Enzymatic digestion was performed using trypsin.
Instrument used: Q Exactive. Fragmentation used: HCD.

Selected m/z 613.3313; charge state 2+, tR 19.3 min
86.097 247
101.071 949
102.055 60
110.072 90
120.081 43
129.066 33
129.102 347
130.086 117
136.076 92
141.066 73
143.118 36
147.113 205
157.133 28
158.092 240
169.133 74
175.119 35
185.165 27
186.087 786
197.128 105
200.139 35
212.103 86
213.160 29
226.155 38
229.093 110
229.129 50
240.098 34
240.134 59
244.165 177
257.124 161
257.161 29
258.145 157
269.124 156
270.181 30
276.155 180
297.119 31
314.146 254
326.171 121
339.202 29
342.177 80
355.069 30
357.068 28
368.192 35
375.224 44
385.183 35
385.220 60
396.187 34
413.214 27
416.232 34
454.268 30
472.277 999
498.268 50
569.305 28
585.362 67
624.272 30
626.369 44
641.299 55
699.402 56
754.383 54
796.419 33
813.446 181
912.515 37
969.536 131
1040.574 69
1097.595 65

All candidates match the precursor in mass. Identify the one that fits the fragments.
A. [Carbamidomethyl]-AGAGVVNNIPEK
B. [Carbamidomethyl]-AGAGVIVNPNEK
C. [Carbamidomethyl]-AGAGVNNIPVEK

[Carbamidomethyl]-AGAGVNNIPVEK (C).

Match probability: 0.85
Fragment assignments:
| m/z | ion |
|---|---|
| 472.277 | y4 |
| 101.071 | a1 |
| 186.087 | b2 |
| 129.102 | y1-H2O |
| 314.146 | b4 |
| 86.097 | Imm-L/I |
| 158.092 | a2 |
| 147.113 | y1 |
| 813.446 | y7 |
| 276.155 | y2 |
| 257.124 | b3 |
| 258.145 | y2-H2O |
| 969.536 | y9 |
| 326.171 | int PVE |
| 130.086 | y1-NH3 |
| 229.093 | int NN |
| 197.128 | int PV |
| 342.177 | int NNI |
| 169.133 | int PV-CO |
| 1040.574 | y10 |
| 585.362 | y5 |
| 1097.595 | y11 |
| 385.220 | a5 |
| 102.055 | Imm-E |
| 699.402 | y6 |
| 641.299 | b7 |
| 754.383 | b8 |
| 229.129 | a3 |
| 375.224 | y3 |
| 912.515 | y8 |
| 385.183 | int GVNN |
| 796.419 | y7-NH3 |
| 129.066 | b1 |
| 454.268 | y4-H2O |
| 624.272 | b7-NH3 |
| 413.214 | b5 |